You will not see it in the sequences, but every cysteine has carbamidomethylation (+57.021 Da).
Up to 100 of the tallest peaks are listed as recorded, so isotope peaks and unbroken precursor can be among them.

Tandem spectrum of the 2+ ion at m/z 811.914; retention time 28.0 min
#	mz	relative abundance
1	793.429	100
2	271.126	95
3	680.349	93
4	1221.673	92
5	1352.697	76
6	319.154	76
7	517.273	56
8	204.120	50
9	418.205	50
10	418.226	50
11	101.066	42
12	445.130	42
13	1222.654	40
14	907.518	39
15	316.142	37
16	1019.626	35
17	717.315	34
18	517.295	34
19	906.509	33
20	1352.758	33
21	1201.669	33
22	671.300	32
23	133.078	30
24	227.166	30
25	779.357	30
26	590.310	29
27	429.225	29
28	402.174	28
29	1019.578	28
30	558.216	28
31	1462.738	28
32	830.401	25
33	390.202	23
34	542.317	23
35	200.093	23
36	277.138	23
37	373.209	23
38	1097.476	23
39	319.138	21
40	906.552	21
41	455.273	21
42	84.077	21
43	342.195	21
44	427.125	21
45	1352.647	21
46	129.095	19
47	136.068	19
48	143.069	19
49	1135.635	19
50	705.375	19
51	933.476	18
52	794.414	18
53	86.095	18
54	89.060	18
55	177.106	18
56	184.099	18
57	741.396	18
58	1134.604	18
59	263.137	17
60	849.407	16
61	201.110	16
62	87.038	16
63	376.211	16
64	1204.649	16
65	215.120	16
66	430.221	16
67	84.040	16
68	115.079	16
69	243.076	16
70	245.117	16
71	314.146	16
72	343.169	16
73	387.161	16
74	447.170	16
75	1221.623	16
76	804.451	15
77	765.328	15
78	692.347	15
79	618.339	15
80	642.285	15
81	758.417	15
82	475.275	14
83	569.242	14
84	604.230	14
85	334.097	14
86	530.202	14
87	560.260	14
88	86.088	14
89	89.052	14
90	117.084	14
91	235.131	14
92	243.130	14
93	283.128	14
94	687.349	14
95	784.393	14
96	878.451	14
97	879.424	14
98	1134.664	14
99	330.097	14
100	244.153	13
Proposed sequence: AAQMSDLILYVVDGK
Probability: 99%
PTMs: none | Explained intensity: 30% | Backbone bonds with an ion: 9 of 14 | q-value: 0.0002 | Source protein: GTPase Der (der, O25505) | Protein positions: 83-97 | Protein's organism: Helicobacter pylori | Stretches of unproven order: A1-Q3, S5-D6, D13-K15
Peak assignments: {"86.095": "imm L/I", "319.154": "y3", "402.174": "b4", "418.226": "y4", "517.295": "y5", "604.230": "b6", "680.349": "y6", "717.315": "b7", "793.429": "y7", "830.401": "b8", "906.509": "y8", "907.518": "y8 13C", "1019.626": "y9", "1204.649": "y11-NH3", "1221.673": "y11", "1352.697": "y12", "1462.738": "y13-H2O"}

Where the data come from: Recorded for this sample: organism: Helicobacter pylori. Protease: trypsin.